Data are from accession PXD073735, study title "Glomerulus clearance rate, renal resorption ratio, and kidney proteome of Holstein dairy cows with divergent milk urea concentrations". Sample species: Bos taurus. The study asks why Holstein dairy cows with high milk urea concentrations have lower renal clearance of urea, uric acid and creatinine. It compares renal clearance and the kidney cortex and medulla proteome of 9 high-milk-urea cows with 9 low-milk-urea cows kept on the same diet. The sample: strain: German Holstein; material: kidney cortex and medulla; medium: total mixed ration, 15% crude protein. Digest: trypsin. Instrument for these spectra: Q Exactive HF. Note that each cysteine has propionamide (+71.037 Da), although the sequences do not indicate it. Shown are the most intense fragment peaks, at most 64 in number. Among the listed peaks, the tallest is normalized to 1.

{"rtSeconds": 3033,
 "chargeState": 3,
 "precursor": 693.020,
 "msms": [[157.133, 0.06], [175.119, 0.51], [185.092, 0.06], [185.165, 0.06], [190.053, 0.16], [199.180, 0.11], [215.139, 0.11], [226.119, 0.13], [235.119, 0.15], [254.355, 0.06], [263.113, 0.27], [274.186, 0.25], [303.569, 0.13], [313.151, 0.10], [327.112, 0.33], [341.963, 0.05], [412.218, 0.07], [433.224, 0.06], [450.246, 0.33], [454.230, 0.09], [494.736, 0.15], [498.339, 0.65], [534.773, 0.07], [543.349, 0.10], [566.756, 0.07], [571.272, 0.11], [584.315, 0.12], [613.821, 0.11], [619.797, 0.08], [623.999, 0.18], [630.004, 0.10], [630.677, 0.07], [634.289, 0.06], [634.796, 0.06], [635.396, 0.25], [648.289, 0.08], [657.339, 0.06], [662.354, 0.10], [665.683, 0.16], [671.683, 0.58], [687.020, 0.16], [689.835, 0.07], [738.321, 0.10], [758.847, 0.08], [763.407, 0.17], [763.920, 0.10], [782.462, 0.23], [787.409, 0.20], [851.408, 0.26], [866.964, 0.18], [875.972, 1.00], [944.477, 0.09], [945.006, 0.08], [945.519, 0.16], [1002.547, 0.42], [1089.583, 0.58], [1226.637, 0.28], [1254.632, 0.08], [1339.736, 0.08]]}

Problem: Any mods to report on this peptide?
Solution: Yes, it has acetylation on the N-terminus and oxidation on M1.

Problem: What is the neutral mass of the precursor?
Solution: 2076.038 Da, the result of (m/z minus 1.00728) times 3.

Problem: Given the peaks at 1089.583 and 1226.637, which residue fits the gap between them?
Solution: The gap is 137.054, which matches histidine (H), residue mass 137.059.

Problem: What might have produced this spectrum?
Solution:
1. (ac)-M(ox)HPQSVLHSGYFHPLLR [99%]

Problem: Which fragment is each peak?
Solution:
* 175.119 = y1 +R
* 498.339 = y4 +PLL
* 635.396 = y5 +H
* 782.462 = y6 +F
* 945.519 = y7 +Y
* 1002.547 = y8 +G
* 1089.583 = y9 +S
* 1226.637 = y10 +H
* 613.821 = y10(2+)
* 1339.736 = y11 +L
* 763.407 = y13(2+) +SV
* 875.972 = y15(2+) +PQ
* 584.315 = y15(3+)
* 630.004 = y16(3+) +H
* 190.053 = b1 +(ac)-M(ox)
* 327.112 = b2 +H
* 738.321 = b6
* 851.408 = b7 +L
* 494.736 = b8(2+) +H
* 566.756 = b10(2+) +SG
* 648.289 = b11(2+) +Y
* 866.964 = y15-H2O(2+)
* 263.113 = b2-CH4SO
* 787.409 = b7-CH4SO
* 671.683 = precursor-CH4SO(3+)
* 687.020 = precursor-H2O(3+)
* 226.119 = int(PQ)
* 235.119 = int(HP)
* 313.151 = int(PQS)
* 412.218 = int(PQSV)